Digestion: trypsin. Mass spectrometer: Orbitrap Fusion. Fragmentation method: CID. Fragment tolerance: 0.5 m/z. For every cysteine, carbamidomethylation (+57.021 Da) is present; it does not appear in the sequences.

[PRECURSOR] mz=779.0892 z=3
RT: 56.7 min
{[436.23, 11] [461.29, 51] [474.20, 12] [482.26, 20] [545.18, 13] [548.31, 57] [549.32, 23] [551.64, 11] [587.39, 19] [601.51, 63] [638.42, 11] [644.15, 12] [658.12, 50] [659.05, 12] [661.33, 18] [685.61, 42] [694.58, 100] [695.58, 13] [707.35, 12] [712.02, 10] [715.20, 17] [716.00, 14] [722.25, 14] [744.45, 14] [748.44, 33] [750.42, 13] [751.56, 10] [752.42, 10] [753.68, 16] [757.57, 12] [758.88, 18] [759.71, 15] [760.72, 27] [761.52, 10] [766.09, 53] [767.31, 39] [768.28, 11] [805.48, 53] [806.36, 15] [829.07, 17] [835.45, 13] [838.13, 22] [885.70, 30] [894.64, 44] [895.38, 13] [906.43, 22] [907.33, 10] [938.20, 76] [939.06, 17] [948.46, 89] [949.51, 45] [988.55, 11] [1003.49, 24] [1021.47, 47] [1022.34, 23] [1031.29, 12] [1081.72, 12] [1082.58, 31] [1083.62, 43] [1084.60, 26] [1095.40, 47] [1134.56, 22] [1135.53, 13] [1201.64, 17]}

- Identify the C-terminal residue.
  Lysine [K].

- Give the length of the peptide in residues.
  Length: 24 residues.

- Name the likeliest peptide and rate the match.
  LAQSHVAAGLPGVLDTGSLSDAQK [very strong]

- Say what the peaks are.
    461.29 y4
  548.31 y5
  661.33 y6
  748.44 y7
  805.48 y8
  906.43 y9
  1021.47 y10
  1134.56 y11
  694.58 y14^2
  707.35 b7
  835.45 b9
  948.46 b10
  1201.64 b13
  601.51 b13^2
  658.12 b14^2
  766.09 b16^2
  838.13 b18^2
  894.64 b19^2
  938.20 b20^2
  1031.29 b22^2
  1095.40 b23^2
  829.07 b18-H2O^2
  885.70 b19-H2O^2
  549.32 y5 M+1
  806.36 y8 M+1
  907.33 y9 M+1
  949.51 b10 M+1
  1022.34 y10 M+1
  1135.53 y11 M+1

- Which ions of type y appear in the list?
  y4, y5, y6, y7, y8, y9, y10, y11 and y14.

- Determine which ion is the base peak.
  Peak m/z 694.58 -> y14^2: the last 14 residues (PGVLDTGSLSDAQK), charge 2+.

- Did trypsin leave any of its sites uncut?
  None were missed.